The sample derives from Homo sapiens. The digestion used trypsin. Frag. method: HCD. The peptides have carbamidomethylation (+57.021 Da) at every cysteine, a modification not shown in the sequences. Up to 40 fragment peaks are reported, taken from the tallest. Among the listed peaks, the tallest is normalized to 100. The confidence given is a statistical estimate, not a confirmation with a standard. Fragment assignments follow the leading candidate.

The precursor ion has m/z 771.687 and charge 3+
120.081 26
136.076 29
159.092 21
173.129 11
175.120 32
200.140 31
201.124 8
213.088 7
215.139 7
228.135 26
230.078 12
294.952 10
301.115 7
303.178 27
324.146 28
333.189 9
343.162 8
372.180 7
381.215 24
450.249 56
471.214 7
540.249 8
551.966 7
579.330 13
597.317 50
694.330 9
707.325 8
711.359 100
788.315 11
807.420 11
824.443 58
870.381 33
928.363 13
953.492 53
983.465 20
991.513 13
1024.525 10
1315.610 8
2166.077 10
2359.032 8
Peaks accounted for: y1 175.120, y2 303.178, y3 450.249, y4 597.317, y5 711.359, y6 824.443, y7 953.492, y8 1024.525, b2 201.124, b7 788.315, y5-NH3 694.330, y6-NH3 807.420, b9-H2O 928.363, a2 173.129, internal LN-CO 200.140, internal TL 215.139, internal LN 228.135, internal DN 230.078, internal NDA 301.115, internal LND 343.162, immonium F 120.081
Proposed peptide: ISDQDNDGTLNDAELNFFQR isolated at M+1
Probability correct: 90%
Modified residues: none; Elemental formula: C97H146N28O38; Calculated monoisotopic mass: 2311.0353 Da; From protein: Mitochondrial Rho GTPase 1 (RHOT1, Q8IXI2); Organism: Homo sapiens; Precursor neutral mass: 2312.039 Da (M+1 peak)